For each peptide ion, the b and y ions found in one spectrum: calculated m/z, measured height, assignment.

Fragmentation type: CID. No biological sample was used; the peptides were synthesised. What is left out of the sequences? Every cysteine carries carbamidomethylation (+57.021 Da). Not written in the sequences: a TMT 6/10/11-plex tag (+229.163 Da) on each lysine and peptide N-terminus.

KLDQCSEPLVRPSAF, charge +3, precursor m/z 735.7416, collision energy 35
mz 408.273 intens 100 [b3^2+]
mz 660.355 intens 86 [b7^2+]
mz 886.515 intens 75 [y8]
mz 595.834 intens 53 [b6^2+]
mz 765.424 intens 24 [b9^2+]
mz 1390.678 intens 22 [y12]
mz 815.539 intens 19 [b3]
mz 552.318 intens 17 [b5^2+]
mz 1015.557 intens 16 [y9]
mz 814.958 intens 14 [b10^2+]
mz 1102.589 intens 12 [y10]
mz 577.309 intens 10 [y5]
mz 587.428 intens 10 [b1]
mz 472.302 intens 9 [b4^2+]
mz 708.881 intens 9 [b8^2+]
mz 893.008 intens 9 [b11^2+]
mz 676.378 intens 8 [y6]
mz 1103.628 intens 7 [b5]
mz 1319.703 intens 6 [b7]
mz 294.218 intens 5 [b1^2+]
mz 789.462 intens 5 [y7]
mz 1262.620 intens 5 [y11]
mz 350.760 intens 4 [b2^2+]
mz 421.208 intens 4 [y4]
mz 943.598 intens 4 [b4]
mz 631.814 intens 3 [y11^2+]
mz 700.512 intens 3 [b2]
mz 1505.705 intens 3 [y13]
mz 443.761 intens 2 [y8^2+]
mz 1020.569 intens 2 [b14^2+]
mz 551.798 intens 1 [y10^2+]
mz 1190.660 intens 1 [b6]
mz 1618.789 intens 1 [y14]

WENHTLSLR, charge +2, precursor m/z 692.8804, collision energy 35
mz 840.469 intens 100 [y7]
mz 659.335 intens 91 [b3]
mz 969.511 intens 80 [y8]
mz 545.292 intens 79 [b2]
mz 796.394 intens 48 [b4]
mz 1210.642 intens 44 [b8]
mz 416.250 intens 42 [b1]
mz 549.282 intens 41 [b7^2+]
mz 449.224 intens 34 [b5^2+]
mz 589.367 intens 34 [y5]
mz 726.426 intens 33 [y6]
mz 488.319 intens 30 [y4]
mz 1010.526 intens 27 [b6]
mz 897.442 intens 25 [b5]
mz 605.825 intens 24 [b8^2+]
mz 375.235 intens 20 [y3]
mz 398.701 intens 19 [b4^2+]
mz 505.766 intens 16 [b6^2+]
mz 1097.558 intens 14 [b7]
mz 288.203 intens 9 [y2]
mz 244.663 intens 3 [y4^2+]
mz 485.259 intens 1 [y8^2+]

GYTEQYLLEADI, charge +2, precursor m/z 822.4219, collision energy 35
mz 1197.635 intens 100 [b8]
mz 1084.551 intens 70 [b7]
mz 447.209 intens 66 [y4]
mz 971.467 intens 30 [b6]
mz 808.404 intens 29 [b5]
mz 836.440 intens 18 [y7]
mz 1326.678 intens 18 [b9]
mz 560.293 intens 16 [y5]
mz 680.345 intens 8 [b4]
mz 673.377 intens 7 [y6]
mz 318.166 intens 4 [y3]
mz 450.255 intens 4 [b2]
mz 964.499 intens 4 [y8]
mz 551.303 intens 3 [b3]
mz 1512.742 intens 3 [b11]

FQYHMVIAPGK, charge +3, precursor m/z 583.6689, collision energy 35
mz 518.268 intens 100 [b6^2+]
mz 530.350 intens 65 [y3]
mz 610.328 intens 46 [b8^2+]
mz 468.734 intens 41 [b5^2+]
mz 601.387 intens 21 [y4]
mz 403.213 intens 19 [b4^2+]
mz 714.471 intens 15 [y5]
mz 505.297 intens 7 [b2]
mz 813.540 intens 5 [y6]
mz 265.679 intens 4 [y3^2+]
mz 433.297 intens 4 [y2]
mz 805.419 intens 4 [b4]
mz 376.276 intens 3 [y1]
mz 668.361 intens 2 [b3]
mz 301.197 intens 1 [y4^2+]
mz 658.855 intens 1 [b9^2+]

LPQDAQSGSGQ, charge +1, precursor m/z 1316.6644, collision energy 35
mz 974.417 intens 100 [y10]
mz 683.393 intens 72 [b4]
mz 882.488 intens 25 [b6]
mz 1170.595 intens 22 [b10]
mz 1113.574 intens 19 [b9]
mz 969.520 intens 16 [b7]
mz 754.430 intens 14 [b5]
mz 1026.542 intens 11 [b8]
mz 568.366 intens 5 [b3]
mz 563.242 intens 2 [y6]
mz 634.279 intens 2 [y7]
mz 749.306 intens 1 [y8]